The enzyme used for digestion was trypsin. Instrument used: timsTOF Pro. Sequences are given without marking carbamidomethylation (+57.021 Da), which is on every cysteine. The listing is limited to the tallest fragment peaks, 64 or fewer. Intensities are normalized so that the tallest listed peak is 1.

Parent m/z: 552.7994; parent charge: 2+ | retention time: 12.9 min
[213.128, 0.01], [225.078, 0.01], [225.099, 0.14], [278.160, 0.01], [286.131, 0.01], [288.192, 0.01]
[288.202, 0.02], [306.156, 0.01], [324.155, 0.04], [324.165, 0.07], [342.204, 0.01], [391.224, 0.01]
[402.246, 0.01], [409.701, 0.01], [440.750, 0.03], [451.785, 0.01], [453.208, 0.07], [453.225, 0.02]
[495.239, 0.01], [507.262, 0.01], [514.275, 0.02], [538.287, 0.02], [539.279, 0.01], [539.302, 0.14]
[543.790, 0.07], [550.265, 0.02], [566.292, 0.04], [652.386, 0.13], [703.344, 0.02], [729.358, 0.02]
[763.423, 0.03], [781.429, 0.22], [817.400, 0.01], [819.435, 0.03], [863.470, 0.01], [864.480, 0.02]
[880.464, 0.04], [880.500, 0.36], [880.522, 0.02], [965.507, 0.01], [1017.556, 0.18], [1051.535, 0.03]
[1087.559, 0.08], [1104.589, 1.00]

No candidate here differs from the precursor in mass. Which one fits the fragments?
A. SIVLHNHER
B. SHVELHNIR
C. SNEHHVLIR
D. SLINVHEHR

(B)
Series b and y, matched ions: 1 for A, 15 for B, 3 for C and 1 for D.

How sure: 99%
Explained peaks: 288.202: y2, 402.246: y3, 539.302: y4, 652.386: y5, 781.429: y6, 391.224: y6 2+, 880.500: y7, 440.750: y7 2+, 1017.556: y8, 225.099: b2, 324.165: b3, 453.208: b4, 566.292: b5, 703.344: b6, 817.400: b7, 763.423: y6-H2O, 863.470: y7-NH3, 306.156: b3-H2O, 543.790: precursor-H2O 2+, 1104.589: precursor, 342.204: int VEL, 864.480: y7-NH3 isotope